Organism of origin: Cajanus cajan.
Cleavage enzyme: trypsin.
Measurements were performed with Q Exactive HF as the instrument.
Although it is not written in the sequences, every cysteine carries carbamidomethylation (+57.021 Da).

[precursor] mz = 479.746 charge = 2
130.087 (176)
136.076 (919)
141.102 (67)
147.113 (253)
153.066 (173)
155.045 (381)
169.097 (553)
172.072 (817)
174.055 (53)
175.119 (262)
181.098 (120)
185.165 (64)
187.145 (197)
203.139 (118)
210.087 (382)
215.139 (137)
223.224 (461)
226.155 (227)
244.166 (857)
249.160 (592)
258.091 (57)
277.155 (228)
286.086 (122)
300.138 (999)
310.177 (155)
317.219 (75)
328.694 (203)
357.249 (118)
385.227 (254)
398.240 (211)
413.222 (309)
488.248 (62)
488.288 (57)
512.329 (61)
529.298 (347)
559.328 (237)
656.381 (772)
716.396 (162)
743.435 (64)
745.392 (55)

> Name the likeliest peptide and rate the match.
GNMPAMLPK (0.99)

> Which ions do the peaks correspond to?
130.087: y1-NH3; 147.113: y1; 155.045: b2-NH3; 172.072: b2; 226.155: y2-H2O; 244.166: y2; 286.086: b3-NH3; 300.138: int. MPA; 328.694: y6 2+; 357.249: y3; 413.222: int. PAML; 488.288: y4; 559.328: y5; 656.381: y6

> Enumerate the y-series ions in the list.
y1, y2, y3, y4, y5 and y6.

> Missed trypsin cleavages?
There are none.

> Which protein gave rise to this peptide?
Cytokinin-O-glucosyltransferase 2 (KK1_019344, A0A151TCH0), residues 469 to 477.

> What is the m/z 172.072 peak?
The ion b2 gives the peak at m/z 172.072; it corresponds to the first 2 residues (GN), charge 1+.